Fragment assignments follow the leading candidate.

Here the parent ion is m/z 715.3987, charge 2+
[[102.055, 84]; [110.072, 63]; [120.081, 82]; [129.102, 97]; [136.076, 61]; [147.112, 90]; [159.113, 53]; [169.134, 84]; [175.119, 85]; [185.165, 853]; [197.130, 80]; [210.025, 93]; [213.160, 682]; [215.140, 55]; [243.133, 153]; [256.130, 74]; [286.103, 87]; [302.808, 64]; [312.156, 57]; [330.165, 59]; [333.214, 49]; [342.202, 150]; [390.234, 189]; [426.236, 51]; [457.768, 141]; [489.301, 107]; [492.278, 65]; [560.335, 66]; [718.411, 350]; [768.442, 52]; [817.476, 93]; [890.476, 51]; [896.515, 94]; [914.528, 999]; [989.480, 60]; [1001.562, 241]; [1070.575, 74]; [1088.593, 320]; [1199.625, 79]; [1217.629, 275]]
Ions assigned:
147.11 → y1 +K
333.21 → y3 +SV
390.23 → y4 +G
489.30 → y5 +V
560.34 → y6 +A
718.41 → y8 +GT
817.48 → y9 +V
914.53 → y10 +P
457.77 → y10^2
1001.56 → y11 +S
1088.59 → y12 +S
1217.63 → y13 +E
213.16 → b2 +VL
342.20 → b3 +E
129.10 → y1-H2O
896.52 → y10-H2O
492.28 → y11-H2O^2
1070.58 → y12-H2O
1199.63 → y13-H2O
185.17 → a2
169.13 → internal PV-CO
197.13 → internal PV
215.14 → internal LE-CO
243.13 → internal LE
312.16 → internal LES-H2O
330.17 → internal LES
426.24 → internal PVGTA
102.06 → imm. E
Peptide matches:
#1 VLESSPVGTAVGSVK 99%
Calculated monoisotopic mass: 1428.7824 Da
Precursor mass error: +0.3 ppm
Bond coverage: 11 of 14
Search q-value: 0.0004
Measured neutral mass: 1428.783 Da
Order taken from the database: V1-L2, G8-T9, S13-V14

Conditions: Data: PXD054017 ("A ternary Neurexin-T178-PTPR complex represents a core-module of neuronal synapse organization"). Species listed for the study: Mus musculus and Rattus norvegicus. Digested with trypsin.